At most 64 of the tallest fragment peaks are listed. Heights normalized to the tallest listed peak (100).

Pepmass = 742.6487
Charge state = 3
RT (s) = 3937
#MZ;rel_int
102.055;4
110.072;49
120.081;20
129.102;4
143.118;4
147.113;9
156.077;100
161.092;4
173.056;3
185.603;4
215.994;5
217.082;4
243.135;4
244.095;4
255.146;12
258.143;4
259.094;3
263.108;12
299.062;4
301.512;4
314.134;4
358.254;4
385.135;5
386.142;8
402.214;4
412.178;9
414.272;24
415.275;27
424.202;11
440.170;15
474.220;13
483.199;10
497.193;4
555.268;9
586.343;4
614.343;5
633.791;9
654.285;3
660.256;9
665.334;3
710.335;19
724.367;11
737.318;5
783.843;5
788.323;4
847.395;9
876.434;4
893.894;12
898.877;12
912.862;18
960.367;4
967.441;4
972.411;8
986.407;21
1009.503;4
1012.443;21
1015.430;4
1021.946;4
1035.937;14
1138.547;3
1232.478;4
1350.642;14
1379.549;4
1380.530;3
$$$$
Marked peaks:
156.08  y1
255.15  y2
402.21  y3
710.34  y7
847.40  y8
424.20  y8++
633.79  y13++
783.84  y17++
893.89  y19++
440.17  b5
497.19  b6
660.26  b7
788.32  b9
960.37  b11
1232.48  b15
1379.55  b16
912.86  b21++
986.41  b22++
1035.94  b23++
412.18  a5
173.06  int. GD
244.10  int. AGD
110.07  Imm-H
120.08  Imm-F
Matches:
#1 GMGGHGYGAGDAGSGFHGGGHFVH [0.90]
Modified residues: none
Molecular formula: C96H128N32O29S
Calculated monoisotopic mass: 2224.9246 Da
Precursor error: -0.1 ppm
Specificity: one end was not made by the enzyme

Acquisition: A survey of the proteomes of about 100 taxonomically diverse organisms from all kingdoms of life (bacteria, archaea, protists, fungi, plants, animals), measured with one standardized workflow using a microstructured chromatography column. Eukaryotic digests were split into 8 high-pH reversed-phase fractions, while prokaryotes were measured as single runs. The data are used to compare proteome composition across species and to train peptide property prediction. Proteins were proteolysed with trypsin. Fragment spectra were generated by HCD and measured on Q Exactive.